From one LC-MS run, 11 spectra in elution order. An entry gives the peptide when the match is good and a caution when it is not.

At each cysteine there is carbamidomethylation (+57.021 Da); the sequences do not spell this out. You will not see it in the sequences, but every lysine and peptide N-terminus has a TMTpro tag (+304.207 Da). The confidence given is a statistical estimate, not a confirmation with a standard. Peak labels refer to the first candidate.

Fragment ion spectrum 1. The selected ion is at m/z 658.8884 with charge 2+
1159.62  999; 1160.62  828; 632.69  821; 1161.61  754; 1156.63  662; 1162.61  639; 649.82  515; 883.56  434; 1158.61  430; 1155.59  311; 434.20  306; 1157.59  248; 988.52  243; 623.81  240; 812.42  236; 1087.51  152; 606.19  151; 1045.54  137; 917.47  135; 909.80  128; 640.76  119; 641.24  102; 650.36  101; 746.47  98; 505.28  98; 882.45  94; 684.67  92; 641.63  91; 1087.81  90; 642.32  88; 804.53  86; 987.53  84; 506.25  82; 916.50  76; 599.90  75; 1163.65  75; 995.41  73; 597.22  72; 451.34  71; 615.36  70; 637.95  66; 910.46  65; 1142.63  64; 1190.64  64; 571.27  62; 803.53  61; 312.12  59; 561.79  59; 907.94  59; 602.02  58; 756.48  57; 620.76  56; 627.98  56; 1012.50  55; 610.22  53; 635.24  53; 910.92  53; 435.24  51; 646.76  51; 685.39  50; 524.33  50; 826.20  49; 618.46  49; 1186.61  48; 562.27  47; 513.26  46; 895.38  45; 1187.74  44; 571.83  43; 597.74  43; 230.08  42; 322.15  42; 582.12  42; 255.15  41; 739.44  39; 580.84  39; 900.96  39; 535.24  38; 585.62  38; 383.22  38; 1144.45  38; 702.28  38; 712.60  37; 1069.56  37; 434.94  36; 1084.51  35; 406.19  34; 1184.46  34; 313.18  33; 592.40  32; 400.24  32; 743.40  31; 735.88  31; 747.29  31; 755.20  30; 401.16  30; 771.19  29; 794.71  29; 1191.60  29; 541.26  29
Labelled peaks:
400.24,y4
513.26,y5 +L
882.45,y10
434.20,b1 +E
505.28,b2 +A
562.27,b3 +G
746.47,b5 +AL
803.53,b6 +G
916.50,b7 +L
987.53,b8 +A
255.15,y2-NH3
312.12,y3-NH3
383.22,y4-NH3
615.36,b4-H2O
649.82,parent-H2O^2
650.36,parent-NH3^2
747.29,b5+i
Putative IDs:
#1 EAGALGLAGPR as its M+1 isotope (0.55)
Precursor neutral mass: 1315.762 Da (M+1 peak)

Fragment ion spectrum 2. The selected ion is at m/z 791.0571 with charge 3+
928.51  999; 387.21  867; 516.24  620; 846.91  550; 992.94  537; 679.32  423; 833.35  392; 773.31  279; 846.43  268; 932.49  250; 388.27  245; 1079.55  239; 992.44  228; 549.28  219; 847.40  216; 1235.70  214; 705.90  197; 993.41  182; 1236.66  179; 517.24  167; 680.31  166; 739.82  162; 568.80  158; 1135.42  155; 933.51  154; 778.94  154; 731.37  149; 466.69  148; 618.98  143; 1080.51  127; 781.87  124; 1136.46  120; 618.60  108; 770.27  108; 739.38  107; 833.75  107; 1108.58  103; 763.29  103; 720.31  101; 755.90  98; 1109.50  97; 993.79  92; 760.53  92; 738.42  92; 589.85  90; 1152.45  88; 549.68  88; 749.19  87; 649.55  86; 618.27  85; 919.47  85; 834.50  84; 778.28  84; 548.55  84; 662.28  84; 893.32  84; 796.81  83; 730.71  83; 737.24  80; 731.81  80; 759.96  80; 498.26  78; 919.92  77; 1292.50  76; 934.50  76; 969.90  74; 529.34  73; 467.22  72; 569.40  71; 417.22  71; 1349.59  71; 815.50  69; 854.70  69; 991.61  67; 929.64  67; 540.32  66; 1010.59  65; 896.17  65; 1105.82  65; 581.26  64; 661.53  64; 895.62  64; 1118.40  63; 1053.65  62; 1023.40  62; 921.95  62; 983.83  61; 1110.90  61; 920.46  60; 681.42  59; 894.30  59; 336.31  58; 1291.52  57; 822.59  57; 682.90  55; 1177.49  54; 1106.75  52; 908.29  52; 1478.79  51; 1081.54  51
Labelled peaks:
387.21,y3 +PDR
516.24,y4 +E
679.32,y5 +Y
778.28,y6 +V
893.32,y7 +D
1135.42,y9 +NQ
1291.52,y11 +GV
833.35,b6
932.49,b7 +V
1079.55,b8 +M[Oxidation]
1235.70,b10 +GV
618.60,b10^2
1349.59,b11 +N
739.38,b12^2 +Q
796.81,b13^2 +D
846.91,b14^2 +V
992.94,b16^2 +YE
498.26,y4-H2O
662.28,y5-NH3
815.50,b6-H2O
720.31,b5 or y12^2
388.27,y3+i
517.24,y4+i
680.31,y5+i
894.30,y7+i
933.51,b7+i
1080.51,b8+i
1136.46,y9+i
1236.66,b10+i
Putative IDs:
#1 GADATIVM[Oxidation]GVNQDVYEPDR as its M+1 isotope (0.98)
Formula: C94[13C]7H161N25[15N]2O36S; Precursor neutral mass: 2370.149 Da (M+1 peak)

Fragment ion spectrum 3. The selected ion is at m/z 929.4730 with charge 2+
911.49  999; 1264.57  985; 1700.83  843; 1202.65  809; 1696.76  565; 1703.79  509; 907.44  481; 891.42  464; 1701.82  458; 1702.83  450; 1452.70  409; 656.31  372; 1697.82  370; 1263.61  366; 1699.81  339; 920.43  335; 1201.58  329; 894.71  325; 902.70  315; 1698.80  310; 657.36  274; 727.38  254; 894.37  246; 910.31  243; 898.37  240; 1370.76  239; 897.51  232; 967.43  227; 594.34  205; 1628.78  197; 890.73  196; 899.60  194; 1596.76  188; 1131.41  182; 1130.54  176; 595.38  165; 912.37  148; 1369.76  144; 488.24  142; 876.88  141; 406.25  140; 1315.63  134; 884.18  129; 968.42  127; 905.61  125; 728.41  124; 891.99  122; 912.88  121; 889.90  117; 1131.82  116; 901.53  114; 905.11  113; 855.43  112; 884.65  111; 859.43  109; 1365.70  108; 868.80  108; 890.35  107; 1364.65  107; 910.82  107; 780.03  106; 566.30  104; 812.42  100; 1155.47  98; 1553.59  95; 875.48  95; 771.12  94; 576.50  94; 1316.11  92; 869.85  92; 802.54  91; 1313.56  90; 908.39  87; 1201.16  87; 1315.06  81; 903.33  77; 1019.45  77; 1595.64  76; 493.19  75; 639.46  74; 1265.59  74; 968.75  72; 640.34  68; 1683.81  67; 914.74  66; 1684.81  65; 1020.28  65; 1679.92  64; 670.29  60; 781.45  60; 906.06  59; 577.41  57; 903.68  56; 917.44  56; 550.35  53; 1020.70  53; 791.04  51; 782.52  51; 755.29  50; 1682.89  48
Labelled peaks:
488.24,y4
656.31,y6 +PA
727.38,y7 +A
890.35,y8 +Y
1019.45,y9 +E
1263.61,y11 +PF
1364.65,y12 +T
406.25,b1 +T
493.19,b2 +S
594.34,b3 +T
967.43,b6 +PFE
1130.54,b7 +Y
1201.58,b8 +A
1369.76,b10 +PA
1595.64,b12 +PE
1682.89,b13 +S
639.46,y6-NH3
576.50,b3-H2O
566.30,a3
920.43,parent-H2O^2
728.41,y7+i
968.42,b6+i
1365.70,y12+i
Putative IDs:
#1 TSTPFEYAPAPESR as its M+1 isotope (0.90)
Formula: C77[13C]7H126N18[15N]2O27; Precursor neutral mass: 1856.931 Da (M+1 peak)

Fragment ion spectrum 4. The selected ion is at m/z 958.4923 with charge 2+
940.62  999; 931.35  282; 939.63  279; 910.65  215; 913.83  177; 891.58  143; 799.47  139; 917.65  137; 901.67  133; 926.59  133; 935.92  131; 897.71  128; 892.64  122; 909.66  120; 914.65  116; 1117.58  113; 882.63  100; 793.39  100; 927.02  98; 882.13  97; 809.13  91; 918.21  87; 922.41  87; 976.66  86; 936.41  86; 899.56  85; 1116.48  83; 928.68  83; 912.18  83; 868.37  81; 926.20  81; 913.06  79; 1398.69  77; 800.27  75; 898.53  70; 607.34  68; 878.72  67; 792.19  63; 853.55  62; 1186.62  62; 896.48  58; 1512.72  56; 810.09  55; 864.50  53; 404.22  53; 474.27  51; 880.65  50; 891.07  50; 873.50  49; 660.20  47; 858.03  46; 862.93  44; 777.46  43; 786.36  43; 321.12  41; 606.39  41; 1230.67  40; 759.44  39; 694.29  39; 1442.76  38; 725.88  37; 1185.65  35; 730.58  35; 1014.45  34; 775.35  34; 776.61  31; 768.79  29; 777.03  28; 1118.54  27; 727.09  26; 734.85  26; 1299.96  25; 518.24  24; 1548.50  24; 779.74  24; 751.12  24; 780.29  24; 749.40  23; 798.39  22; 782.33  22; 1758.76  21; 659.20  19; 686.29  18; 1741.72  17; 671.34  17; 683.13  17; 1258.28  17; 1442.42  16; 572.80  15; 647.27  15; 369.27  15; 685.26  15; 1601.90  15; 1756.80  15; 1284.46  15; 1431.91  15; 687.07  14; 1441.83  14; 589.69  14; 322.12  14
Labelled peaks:
474.27,y4
686.29,y6 +PD
799.47,y7 +L
1185.65,y11
404.22,b1 +V
518.24,b2 +N
730.58,b4 +PD
1116.48,b8
782.33,y7-NH3
896.48,y8-H2O
759.44,a5
Putative IDs:
#1 VNPDGDVDLPDEAVR as its M+1 isotope (0.75)
Precursor neutral mass: 1914.970 Da (M+1 peak)

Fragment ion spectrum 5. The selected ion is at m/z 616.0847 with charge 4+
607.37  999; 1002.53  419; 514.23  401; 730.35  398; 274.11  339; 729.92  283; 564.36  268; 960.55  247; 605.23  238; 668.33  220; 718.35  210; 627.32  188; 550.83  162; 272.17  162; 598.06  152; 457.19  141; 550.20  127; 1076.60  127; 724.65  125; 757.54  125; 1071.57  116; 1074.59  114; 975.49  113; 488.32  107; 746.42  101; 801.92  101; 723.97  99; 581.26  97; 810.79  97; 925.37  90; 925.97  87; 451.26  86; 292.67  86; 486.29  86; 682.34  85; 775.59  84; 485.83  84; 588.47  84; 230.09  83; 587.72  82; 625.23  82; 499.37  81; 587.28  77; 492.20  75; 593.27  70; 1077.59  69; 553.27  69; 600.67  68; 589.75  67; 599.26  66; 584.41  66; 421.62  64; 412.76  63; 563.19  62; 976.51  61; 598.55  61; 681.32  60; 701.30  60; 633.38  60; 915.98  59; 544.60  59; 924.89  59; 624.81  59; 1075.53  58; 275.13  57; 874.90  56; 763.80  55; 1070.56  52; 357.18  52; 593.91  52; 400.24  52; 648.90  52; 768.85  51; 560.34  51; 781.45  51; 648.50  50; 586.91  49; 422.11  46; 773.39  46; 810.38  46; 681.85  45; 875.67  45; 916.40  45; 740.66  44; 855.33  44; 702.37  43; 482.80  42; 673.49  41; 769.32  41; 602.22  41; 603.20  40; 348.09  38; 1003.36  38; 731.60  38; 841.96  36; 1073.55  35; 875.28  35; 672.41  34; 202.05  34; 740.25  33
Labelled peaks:
274.11,y2 +VR
773.39,y7
625.23,y11^2
925.37,y16^2
499.37,b2 +HG
485.83,b6^2
550.20,b7^2 +E
729.92,b17^3
584.41,a3
1071.57,a7
Putative IDs:
#1 HGITEQELPQLHAAIEDVR as its M+1 isotope (0.80)
#2 HGITEQ[Deamidated]ELPQLHAAIEDVR (0.15)
The extra dalton could be deamidation or an isotope peak.
Precursor neutral mass: 2460.310 Da (M+1 peak)

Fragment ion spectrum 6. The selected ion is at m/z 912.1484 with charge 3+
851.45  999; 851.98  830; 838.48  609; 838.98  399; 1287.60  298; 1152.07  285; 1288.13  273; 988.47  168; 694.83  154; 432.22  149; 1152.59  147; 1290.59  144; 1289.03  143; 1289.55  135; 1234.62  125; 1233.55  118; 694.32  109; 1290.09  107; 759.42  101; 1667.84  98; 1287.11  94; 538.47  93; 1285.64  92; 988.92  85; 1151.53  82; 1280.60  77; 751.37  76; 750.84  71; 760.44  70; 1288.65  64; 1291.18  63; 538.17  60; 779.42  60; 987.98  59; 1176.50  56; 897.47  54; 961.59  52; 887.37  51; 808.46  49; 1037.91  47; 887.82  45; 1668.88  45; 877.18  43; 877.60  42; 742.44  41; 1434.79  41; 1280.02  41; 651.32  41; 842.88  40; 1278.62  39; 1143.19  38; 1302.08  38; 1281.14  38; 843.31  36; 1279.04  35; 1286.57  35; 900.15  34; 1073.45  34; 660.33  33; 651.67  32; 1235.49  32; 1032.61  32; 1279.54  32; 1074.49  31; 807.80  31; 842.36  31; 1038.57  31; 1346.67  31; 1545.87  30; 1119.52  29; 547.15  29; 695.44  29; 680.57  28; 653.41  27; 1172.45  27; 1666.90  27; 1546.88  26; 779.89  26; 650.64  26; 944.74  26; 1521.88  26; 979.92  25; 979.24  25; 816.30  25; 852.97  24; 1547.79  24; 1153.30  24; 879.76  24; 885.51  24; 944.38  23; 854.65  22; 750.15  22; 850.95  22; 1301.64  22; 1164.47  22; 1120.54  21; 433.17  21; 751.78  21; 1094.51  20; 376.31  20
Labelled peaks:
432.22,y4
547.15,y5 +D
660.33,y6 +L
759.42,y7 +V
1032.61,y10 +ASD
1119.52,y11 +S
1176.50,y12 +G
1233.55,y13 +G
1346.67,y14 +L
885.51,b6
1301.64,b10
694.83,b11^2 +S
751.37,b12^2 +L
779.89,b13^2 +G
808.46,b14^2 +G
851.45,b15^2 +S
988.47,b18^2 +ASD
1094.51,b20^2 +VL
1152.07,b21^2 +D
1280.60,b24^2 +SAV
433.17,y4+i
1120.54,y11+i
Putative IDs:
#1 NAARPAVAN[Deamidated]MSLGGSASDVLDSAVR (0.45)
#2 NAARPAVANMSLGGSASDVLDSAVR as its M+1 isotope (0.30)
#3 N[Deamidated]AARPAVANMSLGGSASDVLDSAVR (0.10)
The extra dalton could be deamidation or an isotope peak.
Precursor neutral mass: 2733.423 Da

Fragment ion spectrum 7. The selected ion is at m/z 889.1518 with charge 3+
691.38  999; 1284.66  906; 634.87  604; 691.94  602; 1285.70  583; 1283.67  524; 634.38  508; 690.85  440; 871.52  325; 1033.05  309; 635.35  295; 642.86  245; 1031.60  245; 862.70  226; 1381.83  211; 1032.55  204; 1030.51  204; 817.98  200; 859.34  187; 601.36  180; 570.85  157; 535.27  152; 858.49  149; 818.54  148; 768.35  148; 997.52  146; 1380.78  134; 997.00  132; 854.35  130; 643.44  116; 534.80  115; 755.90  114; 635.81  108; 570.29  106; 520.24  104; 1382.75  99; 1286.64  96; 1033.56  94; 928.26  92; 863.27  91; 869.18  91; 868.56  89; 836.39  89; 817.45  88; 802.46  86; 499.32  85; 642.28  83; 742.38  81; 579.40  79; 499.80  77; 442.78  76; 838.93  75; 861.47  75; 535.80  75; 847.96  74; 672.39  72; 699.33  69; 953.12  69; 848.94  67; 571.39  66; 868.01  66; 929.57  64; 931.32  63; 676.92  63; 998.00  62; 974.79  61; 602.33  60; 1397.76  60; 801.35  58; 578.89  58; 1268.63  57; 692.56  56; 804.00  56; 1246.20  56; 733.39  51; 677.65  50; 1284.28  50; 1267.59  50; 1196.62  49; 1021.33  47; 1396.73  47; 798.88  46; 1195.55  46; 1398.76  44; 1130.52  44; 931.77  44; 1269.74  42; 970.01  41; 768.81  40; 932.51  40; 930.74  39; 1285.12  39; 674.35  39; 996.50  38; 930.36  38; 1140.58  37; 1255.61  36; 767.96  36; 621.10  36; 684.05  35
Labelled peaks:
601.36,y5
672.39,y6 +A
801.35,y7 +E
858.49,y8 +G
929.57,y9 +A
1030.51,y10 +T
1283.67,y13 +PGV
642.28,y13^2
1396.73,y14 +L
997.52,b6
499.32,b6^2
534.80,b7^2 +A
570.29,b8^2 +A
1267.59,b9 +Q
634.38,b9^2
1380.78,b10 +L
691.38,b10^2
768.35,b12^2 +PG
817.45,b13^2 +V
868.01,b14^2 +T
997.00,b17^2 +AGE
602.33,y5+i
Putative IDs:
#1 ELHAELAAQLPGVTAGEAPDLTR as its M+2 isotope (0.90)
#2 ELHAELAAQ[Deamidated]LPGVTAGEAPDLTR as its M+1 isotope (0.10)
The extra dalton could be deamidation or an isotope peak.
Formula: C110[13C]7H192N30[15N]2O38; Precursor neutral mass: 2664.434 Da (M+2 peak)

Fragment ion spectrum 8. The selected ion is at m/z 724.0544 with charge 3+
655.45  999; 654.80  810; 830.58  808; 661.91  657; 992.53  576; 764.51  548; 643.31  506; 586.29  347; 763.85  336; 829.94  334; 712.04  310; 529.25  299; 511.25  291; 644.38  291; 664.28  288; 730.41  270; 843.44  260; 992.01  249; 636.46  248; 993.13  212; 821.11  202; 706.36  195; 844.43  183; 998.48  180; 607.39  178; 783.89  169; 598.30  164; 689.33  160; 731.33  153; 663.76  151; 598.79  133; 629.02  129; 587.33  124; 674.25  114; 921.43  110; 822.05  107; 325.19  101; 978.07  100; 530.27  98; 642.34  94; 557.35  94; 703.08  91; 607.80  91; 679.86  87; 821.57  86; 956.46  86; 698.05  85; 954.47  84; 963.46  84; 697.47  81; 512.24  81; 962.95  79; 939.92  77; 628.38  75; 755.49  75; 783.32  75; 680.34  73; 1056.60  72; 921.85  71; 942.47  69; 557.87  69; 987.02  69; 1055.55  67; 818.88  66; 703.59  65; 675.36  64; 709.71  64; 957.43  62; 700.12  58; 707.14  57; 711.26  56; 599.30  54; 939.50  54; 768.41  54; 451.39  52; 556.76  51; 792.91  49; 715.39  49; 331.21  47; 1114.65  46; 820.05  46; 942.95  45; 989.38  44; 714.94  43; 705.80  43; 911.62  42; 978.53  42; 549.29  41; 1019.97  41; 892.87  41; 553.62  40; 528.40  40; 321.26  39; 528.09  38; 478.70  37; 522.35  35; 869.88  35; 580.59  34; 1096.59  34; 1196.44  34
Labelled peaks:
331.21,y3 +GVR
529.25,y5 +PT
586.29,y6 +G
643.31,y7 +G
730.41,y8 +S
843.44,y9 +L
1114.65,y12 +GTL
557.87,y12^2
706.36,b4
1055.55,b7 +SYV
664.28,b10^2 +GTL
763.85,b12^2 +LS
821.11,b14^2 +GG
998.48,b18^2
511.25,y5-H2O
1096.59,y12-H2O
679.86,y14-H2O^2
654.80,b10-H2O^2
598.30,b9-H2O^2 or y13-H2O^2
607.39,b9^2 or y13^2
689.33,b4-NH3 or y14^2
956.46,b6 or y10
530.27,y5+i
587.33,y6+i
731.33,y8+i
844.43,y9+i
Putative IDs:
#1 AENSSYVGTLLSGGPTGVR as its M+1 isotope (0.85)
#2 AEN[Deamidated]SSYVGTLLSGGPTGVR (0.15)
The extra dalton could be deamidation or an isotope peak.
Formula: C87[13C]7H154N24[15N]2O32; Precursor neutral mass: 2169.141 Da (M+1 peak)

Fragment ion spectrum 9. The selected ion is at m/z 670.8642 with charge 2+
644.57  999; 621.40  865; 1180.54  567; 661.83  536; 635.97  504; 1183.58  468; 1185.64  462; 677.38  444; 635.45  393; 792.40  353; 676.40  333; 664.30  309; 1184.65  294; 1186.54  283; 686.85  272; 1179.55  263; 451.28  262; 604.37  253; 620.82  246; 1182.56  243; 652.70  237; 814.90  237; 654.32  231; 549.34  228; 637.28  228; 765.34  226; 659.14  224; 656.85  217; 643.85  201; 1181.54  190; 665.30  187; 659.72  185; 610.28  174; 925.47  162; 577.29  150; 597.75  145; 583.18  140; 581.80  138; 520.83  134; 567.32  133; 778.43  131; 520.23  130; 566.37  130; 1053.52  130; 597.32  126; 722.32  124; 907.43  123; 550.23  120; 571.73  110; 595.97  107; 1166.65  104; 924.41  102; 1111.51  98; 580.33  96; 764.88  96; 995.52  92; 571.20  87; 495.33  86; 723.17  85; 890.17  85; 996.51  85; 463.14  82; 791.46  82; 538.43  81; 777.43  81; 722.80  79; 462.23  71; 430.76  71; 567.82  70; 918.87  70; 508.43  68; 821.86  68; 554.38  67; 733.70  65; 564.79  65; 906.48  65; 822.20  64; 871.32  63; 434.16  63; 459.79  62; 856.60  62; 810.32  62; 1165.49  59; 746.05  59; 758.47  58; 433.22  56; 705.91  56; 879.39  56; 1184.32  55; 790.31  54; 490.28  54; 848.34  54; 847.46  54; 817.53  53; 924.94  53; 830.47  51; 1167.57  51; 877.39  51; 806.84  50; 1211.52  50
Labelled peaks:
676.40,y6
791.46,y7 +D
434.16,b1 +E
549.34,b2 +D
664.30,b3 +D
777.43,b4 +L
924.41,b5 +F
995.52,b6 +A
1165.49,b8 +GI
661.83,parent-H2O^2
Putative IDs:
#1 EDDLFAGIR as its M+1 isotope (0.75)
Precursor neutral mass: 1339.714 Da (M+1 peak)

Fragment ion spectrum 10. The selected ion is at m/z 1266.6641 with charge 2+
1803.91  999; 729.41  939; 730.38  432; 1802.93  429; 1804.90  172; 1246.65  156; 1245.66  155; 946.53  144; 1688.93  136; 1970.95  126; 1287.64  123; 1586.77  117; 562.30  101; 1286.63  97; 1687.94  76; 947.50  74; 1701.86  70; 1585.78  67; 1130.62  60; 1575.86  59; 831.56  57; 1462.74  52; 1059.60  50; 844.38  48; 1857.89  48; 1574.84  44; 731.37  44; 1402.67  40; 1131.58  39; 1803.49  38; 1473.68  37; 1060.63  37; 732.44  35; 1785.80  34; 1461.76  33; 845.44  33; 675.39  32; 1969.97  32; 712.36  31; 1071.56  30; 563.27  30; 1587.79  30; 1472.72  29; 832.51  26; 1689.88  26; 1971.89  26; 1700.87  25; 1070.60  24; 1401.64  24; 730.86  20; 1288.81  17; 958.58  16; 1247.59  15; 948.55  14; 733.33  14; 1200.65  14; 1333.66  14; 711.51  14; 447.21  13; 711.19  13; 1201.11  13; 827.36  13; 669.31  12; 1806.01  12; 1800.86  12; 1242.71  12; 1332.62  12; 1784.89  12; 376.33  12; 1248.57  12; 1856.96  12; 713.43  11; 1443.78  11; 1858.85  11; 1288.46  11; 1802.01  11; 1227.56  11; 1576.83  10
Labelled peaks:
729.41,y7
844.38,y8 +D
1070.60,y10 +LI
1286.63,y12 +SE
1401.64,y13 +D
1472.72,y14 +A
1585.78,y15 +L
1700.87,y16 +D
1969.97,y19 +LGV
562.30,b3 +AAD
675.39,b4 +L
732.44,b5 +G
831.56,b6 +V
946.53,b7 +D
1059.60,b8 +L
1130.62,b9 +A
1245.66,b10 +D
1461.76,b12 +SE
1574.84,b13 +L
1687.94,b14 +I
1802.93,b15 +D
712.36,y7-NH3
1784.89,b15-H2O
563.27,b3+i
713.43,y7-NH3+i
730.38,y7+i
733.33,b5+i
832.51,b6+i
845.44,y8+i
947.50,b7+i
1060.63,b8+i
1131.58,b9+i
Putative IDs:
#1 AADLGVDLADSELIDPGASELR as its M+1 isotope (0.99)
Formula: C102[13C]7H180N26[15N]2O40; Precursor neutral mass: 2531.314 Da (M+1 peak)

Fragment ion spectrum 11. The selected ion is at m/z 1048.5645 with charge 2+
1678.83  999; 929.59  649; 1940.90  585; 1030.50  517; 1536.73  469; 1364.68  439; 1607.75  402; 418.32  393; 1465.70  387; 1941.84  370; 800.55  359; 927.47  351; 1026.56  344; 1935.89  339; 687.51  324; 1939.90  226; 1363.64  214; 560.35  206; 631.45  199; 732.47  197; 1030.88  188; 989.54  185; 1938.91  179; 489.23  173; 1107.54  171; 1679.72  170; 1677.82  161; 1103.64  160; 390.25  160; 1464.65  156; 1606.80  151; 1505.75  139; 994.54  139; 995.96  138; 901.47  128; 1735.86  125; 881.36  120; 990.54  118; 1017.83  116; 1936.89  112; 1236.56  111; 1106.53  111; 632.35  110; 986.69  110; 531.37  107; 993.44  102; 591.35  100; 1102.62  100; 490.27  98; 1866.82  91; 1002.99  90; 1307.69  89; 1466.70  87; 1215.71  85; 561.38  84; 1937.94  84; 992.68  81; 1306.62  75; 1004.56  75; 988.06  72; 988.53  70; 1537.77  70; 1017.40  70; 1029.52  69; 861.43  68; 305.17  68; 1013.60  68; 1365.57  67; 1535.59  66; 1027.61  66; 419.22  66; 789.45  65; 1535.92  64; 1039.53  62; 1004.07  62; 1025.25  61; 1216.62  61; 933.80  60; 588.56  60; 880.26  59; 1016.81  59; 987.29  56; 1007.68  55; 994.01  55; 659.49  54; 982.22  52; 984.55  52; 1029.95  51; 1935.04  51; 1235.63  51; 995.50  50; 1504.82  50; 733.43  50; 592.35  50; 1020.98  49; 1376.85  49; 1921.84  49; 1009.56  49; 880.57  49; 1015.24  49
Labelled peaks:
490.27,y4
591.35,y5 +T
880.26,y7 +CE
993.44,y8 +L
1106.53,y9 +L
1235.63,y10 +E
1306.62,y11 +A
1363.64,y12 +G
1464.65,y13 +T
1535.59,y14 +A
1606.80,y15 +A
1677.82,y16 +A
418.32,b1 +I
489.23,b2 +A
560.35,b3 +A
631.45,b4 +A
732.47,b5 +T
789.45,b6 +G
989.54,b8 +AE
1102.62,b9 +L
1215.71,b10 +L
1504.82,b12 +CE
390.25,a1
419.22,b1+i
561.38,b3+i
592.35,y5+i
733.43,b5+i
990.54,b8+i
1216.62,b10+i
Putative IDs:
#1 IAAATGAELLCETFPAR as its M+1 isotope (0.99)
Formula: C86[13C]7H152N22[15N]2O28S; Precursor neutral mass: 2095.114 Da (M+1 peak)

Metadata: The sample was taken from Streptomyces formicae. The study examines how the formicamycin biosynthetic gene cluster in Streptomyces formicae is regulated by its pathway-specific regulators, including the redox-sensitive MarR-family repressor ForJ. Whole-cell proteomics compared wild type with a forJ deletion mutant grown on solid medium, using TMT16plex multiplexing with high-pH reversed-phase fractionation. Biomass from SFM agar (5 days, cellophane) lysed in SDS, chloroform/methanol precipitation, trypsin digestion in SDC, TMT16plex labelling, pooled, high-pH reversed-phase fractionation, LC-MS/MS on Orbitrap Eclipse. Sample details: material: whole-cell biomass; medium: SFM agar; time: 5 days growth. Digestion was done with trypsin. Recorded with CID fragmentation (instrument: Orbitrap Eclipse). Expect fragment mass errors of up to 0.5 m/z.